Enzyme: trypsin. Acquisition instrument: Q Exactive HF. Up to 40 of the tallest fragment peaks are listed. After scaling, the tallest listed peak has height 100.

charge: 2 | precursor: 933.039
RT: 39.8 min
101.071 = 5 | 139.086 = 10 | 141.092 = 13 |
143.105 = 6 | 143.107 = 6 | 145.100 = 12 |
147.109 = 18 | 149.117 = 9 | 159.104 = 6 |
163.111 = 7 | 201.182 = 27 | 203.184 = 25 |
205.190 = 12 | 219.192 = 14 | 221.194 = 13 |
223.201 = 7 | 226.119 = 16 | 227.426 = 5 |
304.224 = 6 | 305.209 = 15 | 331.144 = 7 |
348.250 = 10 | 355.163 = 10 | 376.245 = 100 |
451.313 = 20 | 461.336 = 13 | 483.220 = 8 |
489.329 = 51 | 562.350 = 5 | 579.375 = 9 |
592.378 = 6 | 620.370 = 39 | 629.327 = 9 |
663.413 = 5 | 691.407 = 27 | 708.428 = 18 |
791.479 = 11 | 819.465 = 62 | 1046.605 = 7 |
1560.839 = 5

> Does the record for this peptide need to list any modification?
Yes, this peptide carries an iTRAQ 8-plex tag on the N-terminus and an iTRAQ 8-plex tag on K11.

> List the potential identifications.
(itraq8)-AIMAQLPQEQK(itraq8) - 99%

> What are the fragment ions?
451.313	y1 +K(itraq8)
579.375	y2 +Q
1046.605	y6
376.245	b1 +(itraq8)-A
489.329	b2 +I
620.370	b3 +M
691.407	b4 +A
819.465	b5 +Q
562.350	y2-NH3
348.250	a1
461.336	a2
592.378	a3
663.413	a4
226.119	int. PQ
101.071	Q immonium
305.209	whole tag

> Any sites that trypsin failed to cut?
None present.

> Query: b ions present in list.
b1, b2, b3, b4 and b5.